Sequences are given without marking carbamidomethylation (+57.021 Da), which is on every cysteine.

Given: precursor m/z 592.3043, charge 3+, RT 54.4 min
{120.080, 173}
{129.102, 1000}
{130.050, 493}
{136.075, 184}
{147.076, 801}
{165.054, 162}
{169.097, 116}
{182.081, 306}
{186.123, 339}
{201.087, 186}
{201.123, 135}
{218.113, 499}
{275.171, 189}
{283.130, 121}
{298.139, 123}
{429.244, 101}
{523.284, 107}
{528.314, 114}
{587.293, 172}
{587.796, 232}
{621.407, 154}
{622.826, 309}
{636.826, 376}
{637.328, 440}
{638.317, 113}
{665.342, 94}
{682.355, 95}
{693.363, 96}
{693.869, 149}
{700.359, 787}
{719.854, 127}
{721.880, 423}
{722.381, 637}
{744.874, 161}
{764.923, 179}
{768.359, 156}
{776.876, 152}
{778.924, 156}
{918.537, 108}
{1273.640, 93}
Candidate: KKPAPVPAEPFDNTTY
Assignment confidence: 90%
Formula: C82H123N19O25
Monoisotopic mass: 1773.8938 Da
Precursor mass error: -1.5 ppm
Bond coverage: 5 of 15
Protein: NADH dehydrogenase [ubiquinone] flavoprotein 3, mitochondrial (NDUFV3, P56181)
Protein positions: 56-71
Organism: Homo sapiens
Precursor neutral mass: 1773.891 Da
Order not shown by the fragments: P3-V6, P7-E9, P10-T14
Annotation:
- imm. F, 120.080
- b2^2, 129.102
- imm. Y, 136.075
- y1, 182.081
- y2, 283.130
- b6, 621.407
- b9, 918.537

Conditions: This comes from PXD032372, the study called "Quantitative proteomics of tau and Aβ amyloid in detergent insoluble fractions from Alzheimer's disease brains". Species of origin: Homo sapiens. Conditions of this sample: material: frontal cortex; clinical group: Alzheimer's disease. Protease used: Lys-N. The instrument was Orbitrap Eclipse, and the fragmentation method was HCD.